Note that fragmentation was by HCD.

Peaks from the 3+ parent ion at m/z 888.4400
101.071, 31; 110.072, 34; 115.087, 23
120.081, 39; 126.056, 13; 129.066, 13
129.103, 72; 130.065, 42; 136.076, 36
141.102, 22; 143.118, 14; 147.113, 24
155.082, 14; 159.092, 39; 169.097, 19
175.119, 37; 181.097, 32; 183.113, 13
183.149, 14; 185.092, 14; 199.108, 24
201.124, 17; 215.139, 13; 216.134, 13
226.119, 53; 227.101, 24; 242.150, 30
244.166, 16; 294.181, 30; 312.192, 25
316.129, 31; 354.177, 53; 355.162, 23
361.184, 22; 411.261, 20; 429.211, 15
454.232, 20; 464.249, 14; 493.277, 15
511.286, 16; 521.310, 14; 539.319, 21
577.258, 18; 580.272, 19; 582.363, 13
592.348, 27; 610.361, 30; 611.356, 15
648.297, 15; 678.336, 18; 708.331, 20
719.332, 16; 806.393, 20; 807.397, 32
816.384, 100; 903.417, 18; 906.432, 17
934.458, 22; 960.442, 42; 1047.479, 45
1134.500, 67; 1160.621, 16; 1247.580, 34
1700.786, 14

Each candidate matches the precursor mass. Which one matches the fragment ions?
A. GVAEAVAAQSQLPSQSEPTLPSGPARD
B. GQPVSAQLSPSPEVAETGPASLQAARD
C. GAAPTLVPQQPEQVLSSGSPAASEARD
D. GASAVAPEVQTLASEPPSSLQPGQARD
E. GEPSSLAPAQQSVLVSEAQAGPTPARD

Candidate C, GAAPTLVPQQPEQVLSSGSPAASEARD. Matched fragment ions of the b and y series: 2 for A, 3 for B, 15 for C, 3 for D and 2 for E.

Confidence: 0.90
Marked peaks: 816.384 -> y8, 1134.500 -> y12, 354.177 -> PQQ internal, 1047.479 -> y11, 960.442 -> y10, 1247.580 -> y13, 181.097 -> y3²⁺, 101.071 -> a2, 610.361 -> b7, 294.181 -> PTL-H2O internal, 592.348 -> b7-H2O, 312.192 -> PTL internal, 355.162 -> QPE internal, 361.184 -> y3, 411.261 -> PTLV internal, 708.331 -> PQQPEQ internal, 454.232 -> PEQV internal, 580.272 -> PQQPE internal, 903.417 -> y9, 577.258 -> y5, 906.432 -> y18-NH3²⁺, 719.332 -> y7, 511.286 -> b6, 648.297 -> y6, 493.277 -> b6-H2O, 1700.786 -> y17, 129.066 -> b2, 582.363 -> a7